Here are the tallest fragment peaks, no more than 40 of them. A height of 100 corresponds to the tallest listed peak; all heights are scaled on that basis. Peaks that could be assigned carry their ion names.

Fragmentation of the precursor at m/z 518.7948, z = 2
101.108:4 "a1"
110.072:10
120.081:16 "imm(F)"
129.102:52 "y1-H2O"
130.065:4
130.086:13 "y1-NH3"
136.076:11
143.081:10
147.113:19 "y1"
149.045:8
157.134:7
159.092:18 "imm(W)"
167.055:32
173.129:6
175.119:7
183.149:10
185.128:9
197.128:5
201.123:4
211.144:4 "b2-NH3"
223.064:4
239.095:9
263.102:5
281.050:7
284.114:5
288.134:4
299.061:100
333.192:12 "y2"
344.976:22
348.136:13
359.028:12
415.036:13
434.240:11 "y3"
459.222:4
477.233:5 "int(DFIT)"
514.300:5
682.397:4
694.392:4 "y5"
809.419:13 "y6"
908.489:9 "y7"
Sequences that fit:
1. KVDFITWK: 99%
Mods: none | Calculated mass: 1035.5753 Da | Precursor error: -0.3 ppm | Explained intensity: 35% | Cleavages seen: 6 of 7 | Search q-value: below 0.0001 | Order not shown by the fragments: F4-I5

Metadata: This one is from Drosophila melanogaster. The digest was prepared with trypsin. Tandem mass spectra were obtained on Q Exactive by means of HCD fragmentation.